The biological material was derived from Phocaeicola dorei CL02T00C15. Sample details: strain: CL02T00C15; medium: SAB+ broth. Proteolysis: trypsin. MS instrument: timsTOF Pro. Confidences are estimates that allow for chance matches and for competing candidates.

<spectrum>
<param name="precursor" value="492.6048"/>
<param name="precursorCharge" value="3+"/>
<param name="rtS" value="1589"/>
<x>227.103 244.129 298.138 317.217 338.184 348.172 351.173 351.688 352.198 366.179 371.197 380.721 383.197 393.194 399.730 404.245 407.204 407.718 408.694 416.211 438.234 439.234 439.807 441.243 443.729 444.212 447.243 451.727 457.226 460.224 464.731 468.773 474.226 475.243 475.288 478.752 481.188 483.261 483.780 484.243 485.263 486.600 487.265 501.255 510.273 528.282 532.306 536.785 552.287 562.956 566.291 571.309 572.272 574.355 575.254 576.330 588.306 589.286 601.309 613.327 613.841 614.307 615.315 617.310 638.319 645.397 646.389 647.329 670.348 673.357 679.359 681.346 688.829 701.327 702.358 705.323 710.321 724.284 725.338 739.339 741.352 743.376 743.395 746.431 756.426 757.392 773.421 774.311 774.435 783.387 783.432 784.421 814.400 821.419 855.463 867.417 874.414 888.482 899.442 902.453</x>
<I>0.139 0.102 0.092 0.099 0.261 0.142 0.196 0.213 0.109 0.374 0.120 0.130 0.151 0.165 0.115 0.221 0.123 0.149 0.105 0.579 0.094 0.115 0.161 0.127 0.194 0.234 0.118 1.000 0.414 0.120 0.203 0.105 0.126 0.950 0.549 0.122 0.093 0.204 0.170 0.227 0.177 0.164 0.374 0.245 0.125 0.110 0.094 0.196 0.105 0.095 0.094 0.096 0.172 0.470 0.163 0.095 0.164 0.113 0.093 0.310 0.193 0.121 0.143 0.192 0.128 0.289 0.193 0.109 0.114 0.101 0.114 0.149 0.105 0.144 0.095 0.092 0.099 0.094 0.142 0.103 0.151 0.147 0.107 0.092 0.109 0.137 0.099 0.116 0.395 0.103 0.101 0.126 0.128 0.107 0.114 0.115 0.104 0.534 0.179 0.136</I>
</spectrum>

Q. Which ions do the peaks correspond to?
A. 317.217 is y3, 404.245 is y4, 475.288 is y5, 574.355 is y6, 645.397 is y7, 774.435 is y8, 888.482 is y9, 613.327 is y12++, 338.184 is b3, 475.243 is b4, 702.358 is b6, 351.688 is b6++, 416.211 is b7++, 902.453 is b8, 451.727 is b8++, 501.255 is b9++, 536.785 is b10++, 756.426 is y8-H2O, 457.226 is b4-H2O, 814.400 is b7-NH3, 407.204 is b7-H2O++, 447.243 is a4, 486.600 is prec-H2O+++

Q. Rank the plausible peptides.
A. HISHINEAVASGIK, firm

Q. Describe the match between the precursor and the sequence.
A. The theoretical m/z is 492.6037, which gives an error of +2.3 ppm.

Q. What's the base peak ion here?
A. m/z 451.727 represents b8++, namely the first 8 residues (HISHINEA), charge 2+.

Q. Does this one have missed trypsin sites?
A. None present.